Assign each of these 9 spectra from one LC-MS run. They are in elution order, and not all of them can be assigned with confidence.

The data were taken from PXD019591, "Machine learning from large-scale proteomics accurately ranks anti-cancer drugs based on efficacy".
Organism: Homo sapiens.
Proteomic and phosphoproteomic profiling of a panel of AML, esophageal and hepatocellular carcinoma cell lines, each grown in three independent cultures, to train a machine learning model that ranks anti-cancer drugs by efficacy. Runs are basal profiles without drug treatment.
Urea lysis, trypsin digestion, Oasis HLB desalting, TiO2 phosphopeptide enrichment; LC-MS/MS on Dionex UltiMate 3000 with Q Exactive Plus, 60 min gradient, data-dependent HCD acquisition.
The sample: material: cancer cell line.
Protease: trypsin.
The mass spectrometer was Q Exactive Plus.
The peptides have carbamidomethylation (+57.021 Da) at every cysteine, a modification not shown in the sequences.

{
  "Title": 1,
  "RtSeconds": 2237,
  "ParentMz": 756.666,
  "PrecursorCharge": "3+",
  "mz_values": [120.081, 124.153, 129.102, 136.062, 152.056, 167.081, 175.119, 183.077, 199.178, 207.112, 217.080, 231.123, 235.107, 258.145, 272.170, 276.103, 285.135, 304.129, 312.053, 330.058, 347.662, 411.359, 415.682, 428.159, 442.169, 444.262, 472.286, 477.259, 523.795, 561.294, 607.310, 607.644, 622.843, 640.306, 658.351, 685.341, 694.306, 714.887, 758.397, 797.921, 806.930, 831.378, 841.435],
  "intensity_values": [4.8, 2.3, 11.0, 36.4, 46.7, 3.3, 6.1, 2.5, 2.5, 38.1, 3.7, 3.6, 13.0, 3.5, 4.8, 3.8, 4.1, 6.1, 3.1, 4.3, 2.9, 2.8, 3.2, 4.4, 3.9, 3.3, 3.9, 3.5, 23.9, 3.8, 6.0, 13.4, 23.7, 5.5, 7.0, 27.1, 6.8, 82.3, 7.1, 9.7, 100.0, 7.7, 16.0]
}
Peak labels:
- 175.119: y1 +R
- 472.286: y4 +PSI
- 523.795: y9 2+
- 622.843: y11 2+ +PT
- 714.887: y13 2+ +PS
- 758.397: y14 2+ +S
- 806.930: y15 2+ +P
- 235.107: b2 +SF
- 797.921: y15-H2O 2+
- 841.435: y16-H3PO4 2+
- 304.129: b3-H3PO4
- 207.112: a2
- 120.081: imm F
Best match: SFS[+79.9663]SS[+79.9663]PSPSPTPSPHRPSIR
Est. probability: 65%
Next best: SFSS[+79.9663]S[+79.9663]PSPSPTPSPHRPSIR, 20%
Localization is not certain.

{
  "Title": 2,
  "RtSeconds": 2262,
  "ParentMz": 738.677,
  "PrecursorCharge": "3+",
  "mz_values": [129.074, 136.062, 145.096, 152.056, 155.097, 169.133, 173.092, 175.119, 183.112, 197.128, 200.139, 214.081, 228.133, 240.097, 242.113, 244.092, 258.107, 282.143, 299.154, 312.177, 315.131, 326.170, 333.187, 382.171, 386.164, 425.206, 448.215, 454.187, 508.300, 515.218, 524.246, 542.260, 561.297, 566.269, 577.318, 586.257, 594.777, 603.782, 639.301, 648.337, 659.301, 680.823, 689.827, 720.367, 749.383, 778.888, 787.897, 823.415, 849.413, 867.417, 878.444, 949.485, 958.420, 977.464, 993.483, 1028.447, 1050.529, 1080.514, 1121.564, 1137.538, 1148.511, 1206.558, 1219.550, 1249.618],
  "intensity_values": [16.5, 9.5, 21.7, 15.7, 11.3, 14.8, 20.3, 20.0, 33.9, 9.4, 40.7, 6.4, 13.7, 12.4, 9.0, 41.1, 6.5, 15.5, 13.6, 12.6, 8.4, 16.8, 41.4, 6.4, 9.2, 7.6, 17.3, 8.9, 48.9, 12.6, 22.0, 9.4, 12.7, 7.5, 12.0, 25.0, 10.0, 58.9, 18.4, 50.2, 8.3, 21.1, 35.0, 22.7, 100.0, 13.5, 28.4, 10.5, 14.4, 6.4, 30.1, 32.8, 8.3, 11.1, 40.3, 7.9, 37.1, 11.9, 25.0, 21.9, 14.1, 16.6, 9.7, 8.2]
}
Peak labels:
- 175.119: y1 +R
- 312.177: y2 +H
- 508.300: y4 +PV
- 1148.511: y10
- 1219.550: y11 +A
- 958.420: y18 2+
- 228.133: b2 +QV
- 542.260: b6
- 639.301: b7 +P
- 867.417: b9 +VE
- 577.318: y5-H3PO4
- 878.444: y8-H3PO4
- 949.485: y9-H3PO4
- 1050.529: y10-H3PO4
- 1121.564: y11-H3PO4
- 561.297: y11-H3PO4 2+
- 1249.618: y12-H3PO4
- 689.827: y13-H3PO4 2+
- 787.897: y15-H3PO4 2+
- 823.415: y16-H3PO4 2+
- 282.143: b3-NH3
- 454.187: b5-NH3
- 524.246: b6-H2O
- 720.367: b8-H2O
- 849.413: b9-H2O
- 977.464: b10-H2O
- 200.139: a2
- 145.096: internal AT-CO
- 169.133: internal PV-CO
- 173.092: internal AT
- 197.128: internal PV
- 240.097: internal EQ-H2O
- 244.092: internal AGD
- 258.107: internal EQ
- 315.131: internal AGDA
- 326.170: internal PVE
Best match: QVAGDAPVEQATAETAS[+79.9663]PVHR
Est. probability: 98%

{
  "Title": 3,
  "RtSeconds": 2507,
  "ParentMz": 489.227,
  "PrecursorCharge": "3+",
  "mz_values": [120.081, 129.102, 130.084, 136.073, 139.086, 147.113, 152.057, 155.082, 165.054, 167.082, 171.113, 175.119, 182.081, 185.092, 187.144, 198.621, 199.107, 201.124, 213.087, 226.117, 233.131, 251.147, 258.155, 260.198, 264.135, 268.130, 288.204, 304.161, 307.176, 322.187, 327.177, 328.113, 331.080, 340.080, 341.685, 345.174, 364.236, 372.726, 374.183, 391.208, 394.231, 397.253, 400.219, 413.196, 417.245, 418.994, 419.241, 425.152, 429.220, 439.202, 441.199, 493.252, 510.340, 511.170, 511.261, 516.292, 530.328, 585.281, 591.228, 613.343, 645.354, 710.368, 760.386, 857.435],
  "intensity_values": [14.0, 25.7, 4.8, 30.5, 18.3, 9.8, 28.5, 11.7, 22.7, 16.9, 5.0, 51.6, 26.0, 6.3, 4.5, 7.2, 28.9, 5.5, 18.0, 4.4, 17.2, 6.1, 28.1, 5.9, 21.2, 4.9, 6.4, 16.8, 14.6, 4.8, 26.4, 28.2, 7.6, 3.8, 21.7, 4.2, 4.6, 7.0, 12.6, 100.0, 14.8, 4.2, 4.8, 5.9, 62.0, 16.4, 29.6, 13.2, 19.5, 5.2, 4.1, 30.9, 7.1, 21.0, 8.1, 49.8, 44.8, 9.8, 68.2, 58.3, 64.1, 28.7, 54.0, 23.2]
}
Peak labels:
- 175.119: y1 +R
- 304.161: y2 +E
- 417.245: y3 +L
- 530.328: y4 +I
- 645.354: y5 +D
- 760.386: y6 +D
- 857.435: y7 +P
- 429.220: y7 2+
- 258.155: b2 +TR
- 425.152: b3 +S[+79.9663]
- 400.219: y3-NH3
- 327.177: b3-H3PO4
- 511.261: b5-H3PO4
- 591.228: b5-H2O
- 328.113: internal PDD
- 441.199: internal PDDI
Best match: TRS[+79.9663]PSPDDILER
Est. probability: 95%
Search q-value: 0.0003

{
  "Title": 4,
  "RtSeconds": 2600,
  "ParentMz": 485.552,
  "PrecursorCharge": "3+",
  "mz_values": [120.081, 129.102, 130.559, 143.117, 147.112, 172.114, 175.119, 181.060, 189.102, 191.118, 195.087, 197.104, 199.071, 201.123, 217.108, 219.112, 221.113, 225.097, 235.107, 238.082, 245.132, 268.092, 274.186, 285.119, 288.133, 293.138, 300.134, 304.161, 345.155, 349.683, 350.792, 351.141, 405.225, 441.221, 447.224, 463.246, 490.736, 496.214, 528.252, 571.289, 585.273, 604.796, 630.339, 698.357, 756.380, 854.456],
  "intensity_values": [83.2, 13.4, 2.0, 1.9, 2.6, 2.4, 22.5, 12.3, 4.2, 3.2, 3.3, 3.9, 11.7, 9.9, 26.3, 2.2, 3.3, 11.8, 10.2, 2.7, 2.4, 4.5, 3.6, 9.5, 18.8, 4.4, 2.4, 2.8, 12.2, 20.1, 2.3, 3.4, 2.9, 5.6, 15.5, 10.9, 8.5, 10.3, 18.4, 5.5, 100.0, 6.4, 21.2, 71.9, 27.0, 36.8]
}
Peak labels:
- 175.119: y1 +R
- 304.161: y2 +E
- 441.221: y3 +H
- 221.113: y3 2+
- 528.252: y4 +S
- 585.273: y5 +G
- 293.138: y5 2+
- 698.357: y6 +L
- 349.683: y6 2+
- 463.246: y9 2+ +AGV
- 571.289: y11-H3PO4 2+
- 199.071: b2-NH3
- 285.119: b3-H3PO4
- 191.118: internal FA-CO
- 197.104: internal SH-CO
- 219.112: internal FA
- 225.097: internal SH
- 120.081: imm F
Best match: SQS[+79.9663]FAGVLGSHER
Est. probability: 99%

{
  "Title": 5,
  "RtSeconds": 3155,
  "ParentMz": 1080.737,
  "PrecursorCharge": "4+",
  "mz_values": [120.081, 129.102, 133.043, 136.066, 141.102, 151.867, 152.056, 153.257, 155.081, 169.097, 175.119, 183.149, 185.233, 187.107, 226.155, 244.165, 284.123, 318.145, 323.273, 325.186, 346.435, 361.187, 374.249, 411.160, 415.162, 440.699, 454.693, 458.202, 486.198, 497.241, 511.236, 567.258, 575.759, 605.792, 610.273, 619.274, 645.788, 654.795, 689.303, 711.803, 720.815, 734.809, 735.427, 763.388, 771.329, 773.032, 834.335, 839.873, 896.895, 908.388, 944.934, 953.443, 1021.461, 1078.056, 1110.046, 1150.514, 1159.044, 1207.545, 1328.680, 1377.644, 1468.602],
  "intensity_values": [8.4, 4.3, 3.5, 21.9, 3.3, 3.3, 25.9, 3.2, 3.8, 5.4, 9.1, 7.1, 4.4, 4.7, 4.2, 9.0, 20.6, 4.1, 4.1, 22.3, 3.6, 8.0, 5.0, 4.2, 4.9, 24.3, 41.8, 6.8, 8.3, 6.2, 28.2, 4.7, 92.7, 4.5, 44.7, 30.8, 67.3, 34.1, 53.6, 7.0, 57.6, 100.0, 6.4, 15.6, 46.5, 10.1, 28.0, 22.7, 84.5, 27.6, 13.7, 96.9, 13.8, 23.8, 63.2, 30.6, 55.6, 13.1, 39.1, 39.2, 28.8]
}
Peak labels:
- 244.165: y2 +PK
- 411.160: y3 +S[+79.9663]
- 567.258: y4 +R
- 763.388: y6 +PV
- 458.202: b4
- 771.329: b7 +PTD
- 908.388: b8 +H
- 454.693: b8 2+
- 1021.461: b9 +L
- 511.236: b9 2+
- 1150.514: b10 +E
- 575.759: b10 2+
- 619.274: b11 2+ +S
- 654.795: b12 2+ +A
- 1468.602: b13 +C
- 734.809: b13 2+
- 839.873: b15 2+ +PL
- 896.895: b16 2+ +N
- 953.443: b17 2+ +L
- 129.102: y1-H2O
- 226.155: y2-H2O
- 1159.044: y20-H3PO4 2+
- 610.273: b11-H2O 2+
- 645.788: b12-H2O 2+
- 944.934: b17-NH3 2+
- 155.081: internal GP
- 284.123: internal EGP
- 325.186: internal PLN
- 133.043: imm C(cam)
Best match: DREGPTDHLESACPLNLPLQNNHT[+79.9663]AADM[+15.9949]YLSPVRS[+79.9663]PK
Est. probability: 80%
Next best: DREGPTDHLESACPLNLPLQNNHTAADM[+15.9949]YLS[+79.9663]PVRS[+79.9663]PK, 5%
Localization is not certain.

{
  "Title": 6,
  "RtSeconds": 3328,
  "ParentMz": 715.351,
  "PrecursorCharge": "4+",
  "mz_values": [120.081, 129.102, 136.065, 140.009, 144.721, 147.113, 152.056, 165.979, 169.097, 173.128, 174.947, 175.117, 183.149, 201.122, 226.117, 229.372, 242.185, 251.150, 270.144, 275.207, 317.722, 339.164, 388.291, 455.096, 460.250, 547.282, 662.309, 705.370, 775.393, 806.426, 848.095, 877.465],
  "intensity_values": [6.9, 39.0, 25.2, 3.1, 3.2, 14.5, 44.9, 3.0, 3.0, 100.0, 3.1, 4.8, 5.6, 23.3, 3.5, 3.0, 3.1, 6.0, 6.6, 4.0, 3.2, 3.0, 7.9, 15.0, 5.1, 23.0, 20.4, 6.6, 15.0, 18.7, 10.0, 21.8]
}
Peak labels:
- 147.113: y1 +K
- 275.207: y2 +K
- 388.291: y3 +I
- 705.370: y6 +SDD
- 806.426: y7 +T
- 877.465: y8 +A
- 201.122: b2 +SL
- 129.102: y1-H2O
- 270.144: b3-H3PO4
- 173.128: a2
- 242.185: internal IK
Best match: SLS[+79.9663]TSGESLYHVLGLDKNATSDDIKK
Est. probability: 35%
Next best: SLSTSGES[+79.9663]LYHVLGLDKNATSDDIKK, 25%; SLSTS[+79.9663]GESLYHVLGLDKNATSDDIKK, 15%; SLST[+79.9663]SGESLYHVLGLDKNATSDDIKK, 5%
Localization is not certain.

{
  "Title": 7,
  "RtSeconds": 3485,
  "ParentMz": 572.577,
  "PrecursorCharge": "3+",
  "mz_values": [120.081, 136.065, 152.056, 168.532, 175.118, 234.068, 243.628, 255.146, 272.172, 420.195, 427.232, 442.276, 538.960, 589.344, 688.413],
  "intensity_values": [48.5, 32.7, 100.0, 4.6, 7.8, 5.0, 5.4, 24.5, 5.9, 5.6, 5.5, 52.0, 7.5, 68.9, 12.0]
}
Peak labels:
- 175.118: y1 +R
- 272.172: y2 +P
- 442.276: y4 +GI
- 589.344: y5 +F
- 688.413: y6 +V
- 255.146: y2-NH3
- 120.081: imm F
Best match: S[+79.9663]QSEEEEEVFGIPR
Est. probability: 60%
Next best: SQS[+79.9663]EEEEEVFGIPR, 30%
Localization is not certain.

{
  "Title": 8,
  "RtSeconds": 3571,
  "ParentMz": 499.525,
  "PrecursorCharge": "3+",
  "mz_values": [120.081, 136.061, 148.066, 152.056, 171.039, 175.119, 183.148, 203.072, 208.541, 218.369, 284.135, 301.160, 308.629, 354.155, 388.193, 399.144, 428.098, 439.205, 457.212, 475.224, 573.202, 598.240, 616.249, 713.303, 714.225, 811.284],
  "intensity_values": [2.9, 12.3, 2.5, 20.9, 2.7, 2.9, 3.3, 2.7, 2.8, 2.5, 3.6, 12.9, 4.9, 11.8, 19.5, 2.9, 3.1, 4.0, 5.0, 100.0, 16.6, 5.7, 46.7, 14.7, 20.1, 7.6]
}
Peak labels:
- 175.119: y1 +R
- 399.144: y3 +GS[+79.9663]
- 573.202: y5 +SS
- 714.225: b5
- 811.284: b6 +P
- 301.160: y3-H3PO4
- 388.193: y4-H3PO4
- 475.224: y5-H3PO4
- 354.155: b3-H3PO4
- 616.249: b5-H3PO4
- 308.629: b5-H3PO4 2+
- 713.303: b6-H3PO4
- 457.212: b8-H3PO4 2+
- 120.081: imm F
Best match: S[+79.9663]FHFDPLSSGS[+79.9663]R
Est. probability: 95%
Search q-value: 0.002

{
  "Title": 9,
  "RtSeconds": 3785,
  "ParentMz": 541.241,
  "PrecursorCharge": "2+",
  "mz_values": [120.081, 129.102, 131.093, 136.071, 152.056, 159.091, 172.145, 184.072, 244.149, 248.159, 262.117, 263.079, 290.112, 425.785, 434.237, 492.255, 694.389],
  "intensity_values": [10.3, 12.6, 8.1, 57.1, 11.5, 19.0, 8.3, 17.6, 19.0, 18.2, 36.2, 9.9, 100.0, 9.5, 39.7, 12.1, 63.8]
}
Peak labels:
- 248.159: y2 +TK
- 434.237: y3 +W
- 694.389: y5 +FL
- 129.102: y1-H2O
- 290.112: b3-H3PO4
- 492.255: parent-H3PO4 2+
- 120.081: imm F
- 159.091: imm W
Best match: S[+79.9663]GYFLWTK
Est. probability: 85%
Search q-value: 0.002